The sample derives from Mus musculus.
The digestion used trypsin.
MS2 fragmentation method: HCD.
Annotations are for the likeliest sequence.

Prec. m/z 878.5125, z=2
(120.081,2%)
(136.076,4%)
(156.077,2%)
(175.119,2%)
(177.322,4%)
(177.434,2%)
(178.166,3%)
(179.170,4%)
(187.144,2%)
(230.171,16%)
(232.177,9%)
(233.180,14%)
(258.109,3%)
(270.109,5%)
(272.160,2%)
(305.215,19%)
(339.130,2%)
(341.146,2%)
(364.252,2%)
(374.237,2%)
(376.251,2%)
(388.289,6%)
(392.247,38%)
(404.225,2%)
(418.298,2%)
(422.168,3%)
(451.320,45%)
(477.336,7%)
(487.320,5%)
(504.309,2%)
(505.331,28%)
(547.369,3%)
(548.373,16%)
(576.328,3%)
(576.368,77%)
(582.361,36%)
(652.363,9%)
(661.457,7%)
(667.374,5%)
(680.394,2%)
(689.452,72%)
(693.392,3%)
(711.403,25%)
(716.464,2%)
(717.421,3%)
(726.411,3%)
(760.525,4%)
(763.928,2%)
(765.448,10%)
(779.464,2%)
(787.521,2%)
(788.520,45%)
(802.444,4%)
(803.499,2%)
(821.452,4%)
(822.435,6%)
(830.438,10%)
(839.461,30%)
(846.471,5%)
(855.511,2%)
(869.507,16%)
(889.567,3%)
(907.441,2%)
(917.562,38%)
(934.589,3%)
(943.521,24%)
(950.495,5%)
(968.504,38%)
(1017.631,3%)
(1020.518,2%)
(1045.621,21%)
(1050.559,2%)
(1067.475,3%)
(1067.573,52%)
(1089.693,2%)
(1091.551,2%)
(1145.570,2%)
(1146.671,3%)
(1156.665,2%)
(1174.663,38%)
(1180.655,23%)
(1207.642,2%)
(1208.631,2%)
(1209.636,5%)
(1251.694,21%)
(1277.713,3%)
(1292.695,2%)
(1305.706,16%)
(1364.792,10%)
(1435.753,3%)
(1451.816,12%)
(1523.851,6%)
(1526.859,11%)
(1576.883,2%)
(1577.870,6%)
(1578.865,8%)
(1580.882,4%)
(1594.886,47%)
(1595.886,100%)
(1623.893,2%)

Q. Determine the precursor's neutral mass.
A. That works out to 1755.010 Da: (m/z − 1.00728) × 2.

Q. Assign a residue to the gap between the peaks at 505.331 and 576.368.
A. Here the gap is 71.037, a match for alanine (A) with its residue mass of 71.037.

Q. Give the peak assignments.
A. 451.320 = y1 +K[+304.2071], 582.361 = y2 +M, 711.403 = y3 +E, 839.461 = y4 +Q, 968.504 = y5 +E, 1067.573 = y6 +V, 1180.655 = y7 +I, 1251.694 = y8 +A, 392.247 = b1 +[+304.2071]-S, 505.331 = b2 +L, 576.368 = b3 +A, 689.452 = b4 +I, 788.520 = b5 +V, 917.562 = b6 +E, 1045.621 = b7 +Q, 1174.663 = b8 +E, 1305.706 = b9 +M, 693.392 = y3-H2O, 821.452 = y4-H2O, 822.435 = y4-NH3, 950.495 = y5-H2O, 487.320 = b2-H2O, 364.252 = a1, 477.336 = a2, 548.373 = a3, 661.457 = a4, 760.525 = a5, 889.567 = a6, 1017.631 = a7, 1146.671 = a8, 1277.713 = a9, 869.507 = precursor-H2O++, 258.109 = internal-EQ, 305.215 = cleaved tag

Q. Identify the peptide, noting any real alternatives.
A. [+304.2071]-SLAIVEQEMK[+304.2071]
Confidence: almost certain

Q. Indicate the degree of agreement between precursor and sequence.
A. Calculated m/z 878.5122 implies an error of +0.4 ppm.

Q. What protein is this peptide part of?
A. 26S proteasome non-ATPase regulatory subunit 6 (Psmd6, Q99JI4), residues 274 to 283.

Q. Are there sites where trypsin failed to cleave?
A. None were missed.

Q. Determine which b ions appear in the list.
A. b1, b2, b3, b4, b5, b6, b7, b8 and b9.